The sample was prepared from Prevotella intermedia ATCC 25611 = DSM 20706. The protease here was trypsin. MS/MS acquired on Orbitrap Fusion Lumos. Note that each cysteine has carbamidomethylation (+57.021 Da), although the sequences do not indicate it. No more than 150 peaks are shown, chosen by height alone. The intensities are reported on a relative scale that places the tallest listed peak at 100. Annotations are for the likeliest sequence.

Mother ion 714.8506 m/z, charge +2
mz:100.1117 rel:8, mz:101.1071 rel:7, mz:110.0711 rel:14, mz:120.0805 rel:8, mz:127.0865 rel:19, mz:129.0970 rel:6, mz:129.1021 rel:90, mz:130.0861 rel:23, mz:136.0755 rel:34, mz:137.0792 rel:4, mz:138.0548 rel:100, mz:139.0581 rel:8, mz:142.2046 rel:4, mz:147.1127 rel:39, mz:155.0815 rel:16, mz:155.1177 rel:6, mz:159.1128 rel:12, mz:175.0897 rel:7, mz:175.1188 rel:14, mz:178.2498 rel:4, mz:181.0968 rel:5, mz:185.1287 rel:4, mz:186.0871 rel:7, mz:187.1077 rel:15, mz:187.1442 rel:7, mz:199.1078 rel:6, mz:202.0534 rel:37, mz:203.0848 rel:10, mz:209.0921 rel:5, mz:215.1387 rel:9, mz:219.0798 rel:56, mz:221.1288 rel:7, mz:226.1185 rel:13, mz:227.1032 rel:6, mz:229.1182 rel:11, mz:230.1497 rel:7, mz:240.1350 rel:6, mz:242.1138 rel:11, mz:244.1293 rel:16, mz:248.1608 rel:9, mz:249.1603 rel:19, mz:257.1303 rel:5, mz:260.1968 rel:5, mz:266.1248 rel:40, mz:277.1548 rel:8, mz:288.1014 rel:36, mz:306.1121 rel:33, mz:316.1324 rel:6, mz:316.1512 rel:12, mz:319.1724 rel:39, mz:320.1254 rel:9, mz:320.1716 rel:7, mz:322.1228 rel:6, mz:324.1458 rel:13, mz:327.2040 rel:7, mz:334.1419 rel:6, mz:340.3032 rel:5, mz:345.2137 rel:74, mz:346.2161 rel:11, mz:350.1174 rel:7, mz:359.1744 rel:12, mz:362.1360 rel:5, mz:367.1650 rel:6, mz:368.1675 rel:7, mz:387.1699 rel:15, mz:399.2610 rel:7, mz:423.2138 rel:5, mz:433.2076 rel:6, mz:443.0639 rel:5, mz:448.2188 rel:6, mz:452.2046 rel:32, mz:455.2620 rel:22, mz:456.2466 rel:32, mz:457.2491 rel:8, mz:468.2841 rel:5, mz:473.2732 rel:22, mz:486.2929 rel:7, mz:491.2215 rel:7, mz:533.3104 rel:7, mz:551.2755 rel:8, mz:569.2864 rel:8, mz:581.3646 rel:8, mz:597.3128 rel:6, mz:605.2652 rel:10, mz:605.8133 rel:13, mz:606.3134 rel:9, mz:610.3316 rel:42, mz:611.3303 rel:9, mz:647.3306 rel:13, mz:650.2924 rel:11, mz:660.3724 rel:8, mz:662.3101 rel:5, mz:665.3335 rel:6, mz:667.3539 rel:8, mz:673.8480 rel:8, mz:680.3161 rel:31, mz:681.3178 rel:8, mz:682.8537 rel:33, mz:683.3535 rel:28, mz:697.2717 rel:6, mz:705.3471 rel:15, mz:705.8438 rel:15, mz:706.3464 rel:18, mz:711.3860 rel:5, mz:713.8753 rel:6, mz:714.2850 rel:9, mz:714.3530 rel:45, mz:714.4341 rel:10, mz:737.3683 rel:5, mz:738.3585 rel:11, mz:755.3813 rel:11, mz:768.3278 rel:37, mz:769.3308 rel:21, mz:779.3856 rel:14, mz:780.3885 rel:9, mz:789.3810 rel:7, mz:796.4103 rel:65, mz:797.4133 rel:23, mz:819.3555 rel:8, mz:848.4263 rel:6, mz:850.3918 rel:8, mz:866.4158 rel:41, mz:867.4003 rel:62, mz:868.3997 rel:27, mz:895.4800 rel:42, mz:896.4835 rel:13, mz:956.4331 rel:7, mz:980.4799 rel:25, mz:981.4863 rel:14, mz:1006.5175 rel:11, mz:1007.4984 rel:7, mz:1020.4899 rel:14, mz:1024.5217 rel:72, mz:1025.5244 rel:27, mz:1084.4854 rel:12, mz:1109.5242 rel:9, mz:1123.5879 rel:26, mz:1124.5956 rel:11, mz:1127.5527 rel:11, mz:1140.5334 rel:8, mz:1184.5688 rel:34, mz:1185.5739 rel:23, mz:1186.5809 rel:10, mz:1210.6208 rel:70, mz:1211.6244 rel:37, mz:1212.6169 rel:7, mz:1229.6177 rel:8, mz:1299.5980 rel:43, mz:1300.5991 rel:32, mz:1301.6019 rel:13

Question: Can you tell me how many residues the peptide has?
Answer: 12 residues.

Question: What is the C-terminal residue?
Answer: K, lysine.

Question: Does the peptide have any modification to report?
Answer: Yes, the peptide has oxidation on M2.

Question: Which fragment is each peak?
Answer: 101.11 (imm(K)), 110.07 (imm(H)), 129.10 (y_1-H2O), 130.09 (y_1-NH3), 147.11 (y_1), 155.08 (b_2-CH4SO), 159.11 (int. SV-CO), 181.10 (int. PT-H2O), 187.11 (int. SV), 199.11 (int. PT), 219.08 (b_2), 226.12 (int. QP), 229.12 (int. VE), 230.15 (y_2-H2O), 242.11 (b_3-CH4SO), 248.16 (y_2), 266.12 (int. HQ), 288.10 (b_3-H2O), 306.11 (b_3), 316.13 (int. M[Oxidation]SV-H2O), 316.15 (int. SVE), 324.15 (int. WH), 327.20 (y_3-H2O), 334.14 (int. M[Oxidation]SV), 345.21 (y_3), 346.22 (y_3+i), 387.17 (b_4-H2O), 423.21 (int. VWH), 452.20 (int. WHQ), 455.26 (y_4-H2O), 456.25 (y_4-NH3), 457.25 (y_4-NH3+i), 473.27 (y_4), 551.28 (int. VWHQ), 605.81 (y_10^2), 606.31 (y_10^2+i), 610.33 (y_5), 611.33 (y_5+i), 682.85 (parent-CH4SO^2), 683.35 (parent-CH4SO^2+i), 705.84 (parent-H2O^2), 706.35 (parent-H2O^2+i), 779.39 (y_6-NH3), 780.39 (y_6-NH3+i), 796.41 (y_6), 797.41 (y_6+i), 895.48 (y_7), 896.48 (y_7+i), 956.43 (b_8), 1006.52 (y_8-H2O), 1007.50 (y_8-NH3), 1020.49 (b_9-CH4SO), 1024.52 (y_8), 1025.52 (y_8+i), 1084.49 (b_9), 1123.59 (y_9), 1124.60 (y_9+i), 1210.62 (y_10), 1211.62 (y_10+i)

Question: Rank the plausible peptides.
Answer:
1. AM[Oxidation]SVEVWHQPTK | 0.99

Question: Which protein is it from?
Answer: Probable zinc protease pqqL (PI172_0425, A0AAD1BGP7), residues 769 to 780; number of other genes with the same peptide: 9.

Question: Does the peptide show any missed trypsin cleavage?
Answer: Zero.

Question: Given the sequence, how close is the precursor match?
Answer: That is an error of -0.1 ppm, since the calculated m/z is 714.8506.